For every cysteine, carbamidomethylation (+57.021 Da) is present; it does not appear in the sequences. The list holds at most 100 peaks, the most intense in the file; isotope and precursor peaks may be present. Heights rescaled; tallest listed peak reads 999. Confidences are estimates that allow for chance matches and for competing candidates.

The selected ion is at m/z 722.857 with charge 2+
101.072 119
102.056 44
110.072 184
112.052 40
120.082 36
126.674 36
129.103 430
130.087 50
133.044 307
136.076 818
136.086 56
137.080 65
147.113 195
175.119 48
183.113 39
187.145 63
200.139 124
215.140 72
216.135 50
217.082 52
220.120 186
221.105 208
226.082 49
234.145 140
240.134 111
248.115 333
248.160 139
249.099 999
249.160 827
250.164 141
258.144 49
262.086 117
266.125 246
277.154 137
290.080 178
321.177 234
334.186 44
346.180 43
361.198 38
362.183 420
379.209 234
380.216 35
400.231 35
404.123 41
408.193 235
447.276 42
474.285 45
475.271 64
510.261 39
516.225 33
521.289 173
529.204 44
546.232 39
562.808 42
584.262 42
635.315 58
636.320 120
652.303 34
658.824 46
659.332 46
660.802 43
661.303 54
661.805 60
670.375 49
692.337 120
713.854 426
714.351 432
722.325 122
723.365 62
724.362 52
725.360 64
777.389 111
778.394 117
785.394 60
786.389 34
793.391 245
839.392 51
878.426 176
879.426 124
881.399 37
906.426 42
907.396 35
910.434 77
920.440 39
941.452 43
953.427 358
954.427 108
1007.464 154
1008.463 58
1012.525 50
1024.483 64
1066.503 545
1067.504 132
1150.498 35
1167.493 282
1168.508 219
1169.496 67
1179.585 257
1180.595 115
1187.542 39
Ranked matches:
1. QHILCTGNLCTK, probability 99%
Mods: only the fixed ones; Elemental formula: C59H101N19O19S2; Backbone bonds with an ion: 10 of 11; Protein match: Vacuolar protein sorting-associated protein 29 (VPS29, Q9UBQ0); Residues: 32-43; Species: Homo sapiens; Measured neutral mass: 1443.699 Da; Termini: one end was not made by the enzyme
Labelled peaks: 147.11 [y1], 248.16 [y2], 408.19 [y3], 635.32 [y5], 692.34 [y6], 793.39 [y7], 953.43 [y8], 1066.50 [y9], 1179.59 [y10], 658.82 [y11^2], 266.13 [b2], 379.21 [b3], 129.10 [y1-H2O], 130.09 [y1-NH3], 248.12 [b2-H2O], 249.10 [b2-NH3], 361.20 [b3-H2O], 362.18 [b3-NH3], 474.29 [b4-H2O], 475.27 [b4-NH3], 906.43 [b8-H2O], 907.40 [b8-NH3], 510.26 [b9-H2O^2], 101.07 [a1], 713.85 [p-H2O^2], 714.35 [p-NH3^2], 262.09 [int(CT)], 110.07 [immonium H], 133.04 [immonium C(cam)], 380.22 [b3 M+1], 659.33 [y11^2 M+1], 954.43 [y8 M+1], 1067.50 [y9 M+1], 1180.60 [y10 M+1]

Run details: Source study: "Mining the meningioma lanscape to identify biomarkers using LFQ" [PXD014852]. This one is from Homo sapiens. Conditions of this sample: material: brain tumor tissue; clinical group: meningioma. Peptides were generated by digestion with trypsin. The mass spectrometer used was Q Exactive, with HCD as the fragmentation method.